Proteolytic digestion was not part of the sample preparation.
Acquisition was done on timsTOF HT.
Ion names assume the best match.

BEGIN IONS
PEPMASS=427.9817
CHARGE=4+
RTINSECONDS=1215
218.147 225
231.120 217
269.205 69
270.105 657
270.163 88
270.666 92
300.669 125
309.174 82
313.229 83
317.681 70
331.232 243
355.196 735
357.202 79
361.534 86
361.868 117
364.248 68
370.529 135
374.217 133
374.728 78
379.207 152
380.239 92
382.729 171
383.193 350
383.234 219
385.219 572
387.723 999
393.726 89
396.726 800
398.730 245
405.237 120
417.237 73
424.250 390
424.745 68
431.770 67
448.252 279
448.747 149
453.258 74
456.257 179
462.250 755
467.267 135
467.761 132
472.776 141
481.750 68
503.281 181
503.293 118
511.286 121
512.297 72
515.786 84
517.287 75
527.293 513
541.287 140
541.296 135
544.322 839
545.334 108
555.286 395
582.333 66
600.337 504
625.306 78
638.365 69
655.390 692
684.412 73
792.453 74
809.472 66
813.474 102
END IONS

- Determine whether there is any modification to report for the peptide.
  Nope.

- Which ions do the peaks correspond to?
  218.147 -> y2, 331.232 -> y3, 503.281 -> y5, 600.337 -> y6, 300.669 -> y6++, 385.219 -> b3, 456.257 -> b4, 527.293 -> b5, 655.390 -> b6, 792.453 -> b7, 396.726 -> b7++, 462.250 -> b8++, 555.286 -> b9++, 370.529 -> b9+++, 582.333 -> y6-H2O, 638.365 -> b6-NH3, 387.723 -> b7-H2O++, 383.193 -> int PGDI, 511.286 -> int PGDIK

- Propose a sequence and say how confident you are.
  RLDAAKHMWPGDIKA (confident)

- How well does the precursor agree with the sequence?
  From the calculated m/z, 427.9793, an error of +5.7 ppm follows.

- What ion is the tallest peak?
  What appears at m/z 387.723 is b7-H2O++, namely the first 7 residues (RLDAAKH), charge 2+ after loss of water.